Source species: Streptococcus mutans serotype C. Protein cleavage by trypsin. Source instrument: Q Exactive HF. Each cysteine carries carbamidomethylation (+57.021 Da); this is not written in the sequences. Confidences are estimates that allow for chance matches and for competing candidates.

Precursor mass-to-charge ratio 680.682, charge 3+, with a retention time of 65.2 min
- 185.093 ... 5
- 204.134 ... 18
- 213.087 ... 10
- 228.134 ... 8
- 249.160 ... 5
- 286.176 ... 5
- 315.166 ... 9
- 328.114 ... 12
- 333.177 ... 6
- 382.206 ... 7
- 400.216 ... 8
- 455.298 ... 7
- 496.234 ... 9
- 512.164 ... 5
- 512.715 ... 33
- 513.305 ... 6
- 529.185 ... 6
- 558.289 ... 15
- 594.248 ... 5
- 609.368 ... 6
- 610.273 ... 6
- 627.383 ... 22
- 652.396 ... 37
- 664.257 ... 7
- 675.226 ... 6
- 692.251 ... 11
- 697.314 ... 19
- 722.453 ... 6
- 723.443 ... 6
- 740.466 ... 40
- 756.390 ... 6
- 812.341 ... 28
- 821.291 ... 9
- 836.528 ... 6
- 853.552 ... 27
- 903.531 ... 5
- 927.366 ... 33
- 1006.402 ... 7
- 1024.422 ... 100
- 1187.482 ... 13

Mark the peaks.
y2 = 204.134, y3 = 333.177, y4 = 496.234, y6 = 697.314, y7 = 812.341, y8 = 927.366, y9 = 1024.422, y9^2 = 512.715, y10 = 1187.482, y10^2 = 594.248, b4 = 455.298, b6 = 627.383, b7 = 740.466, b8 = 853.552, y3-18 = 315.166, y9-18 = 1006.402, b6-18 = 609.368, b7-18 = 722.453, b7-17 = 723.443, b8-17 = 836.528, internal-PD-28 = 185.093, internal-PD = 213.087, internal-NI = 228.134, internal-ITA = 286.176, internal-PDD = 328.114, internal-NITA = 400.216, internal-PDDSN = 529.185, internal-PDDSNY = 692.251

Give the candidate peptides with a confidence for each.
VKNITAILYPDDSNYEGK (confident)